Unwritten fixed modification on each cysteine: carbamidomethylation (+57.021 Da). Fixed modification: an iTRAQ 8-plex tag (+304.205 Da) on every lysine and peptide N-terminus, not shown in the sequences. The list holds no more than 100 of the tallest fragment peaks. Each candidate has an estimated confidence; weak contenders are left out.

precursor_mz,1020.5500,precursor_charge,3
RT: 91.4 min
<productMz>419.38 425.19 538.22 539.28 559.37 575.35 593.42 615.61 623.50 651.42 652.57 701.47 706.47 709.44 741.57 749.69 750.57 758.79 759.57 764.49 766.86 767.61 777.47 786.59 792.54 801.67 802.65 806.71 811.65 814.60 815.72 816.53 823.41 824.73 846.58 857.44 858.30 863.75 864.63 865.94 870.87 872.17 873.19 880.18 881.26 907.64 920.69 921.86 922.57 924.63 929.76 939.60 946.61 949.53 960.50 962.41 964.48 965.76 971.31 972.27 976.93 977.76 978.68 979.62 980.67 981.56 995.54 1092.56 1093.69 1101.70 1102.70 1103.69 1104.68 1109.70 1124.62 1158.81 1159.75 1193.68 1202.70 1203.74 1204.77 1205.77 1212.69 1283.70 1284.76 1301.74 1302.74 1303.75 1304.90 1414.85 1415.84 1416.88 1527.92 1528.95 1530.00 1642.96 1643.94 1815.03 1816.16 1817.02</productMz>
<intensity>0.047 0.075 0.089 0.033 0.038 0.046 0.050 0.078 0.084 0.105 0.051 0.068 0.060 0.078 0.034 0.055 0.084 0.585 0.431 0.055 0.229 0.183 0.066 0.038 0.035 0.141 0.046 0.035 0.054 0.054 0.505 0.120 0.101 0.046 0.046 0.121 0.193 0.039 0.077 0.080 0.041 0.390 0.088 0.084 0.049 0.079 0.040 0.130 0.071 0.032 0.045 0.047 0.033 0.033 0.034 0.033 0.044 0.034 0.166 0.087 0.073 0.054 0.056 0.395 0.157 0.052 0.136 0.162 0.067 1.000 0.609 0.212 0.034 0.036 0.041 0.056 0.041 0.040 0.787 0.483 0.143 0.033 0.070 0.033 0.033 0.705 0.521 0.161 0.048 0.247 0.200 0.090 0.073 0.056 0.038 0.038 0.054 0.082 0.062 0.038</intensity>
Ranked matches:
1. NSSIASDIH(+15.99)GDDLIVTPFAQVLASLR (0.70)
Precursor neutral mass: 3058.628 Da
Assigned peaks:
b1: 419.38
y5: 559.37
b3-H2O: 575.35
b3: 593.42
b9++: 623.50
y12++: 651.42
b4: 706.47
b11++: 709.44
y14++: 764.49
b12++: 766.86
b5: 777.47
y7: 786.59
b13++ or y23+++: 823.41
y8: 857.44
b6: 864.63
b14++: 880.18
b7: 979.62
b7 isotope: 980.67
b8: 1092.56
b8 isotope: 1093.69
y10: 1101.70
y10 isotope: 1102.70
y11: 1202.70
y11 isotope: 1203.74
y12: 1301.74
y13: 1414.85
y13 isotope: 1415.84
y14: 1527.92
y14 isotope: 1528.95
y15: 1642.96
y17: 1815.03
y17 isotope: 1816.16

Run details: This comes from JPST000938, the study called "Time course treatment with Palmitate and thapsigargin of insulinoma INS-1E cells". Taxon: Rattus rattus. Sample conditions: material: INS-1E insulinoma cells; strain: INS-1E. Enzymatic digestion was performed using trypsin. Measured on LTQ Orbitrap Velos (CID). Fragment masses are of low resolution, good to about 0.5 m/z.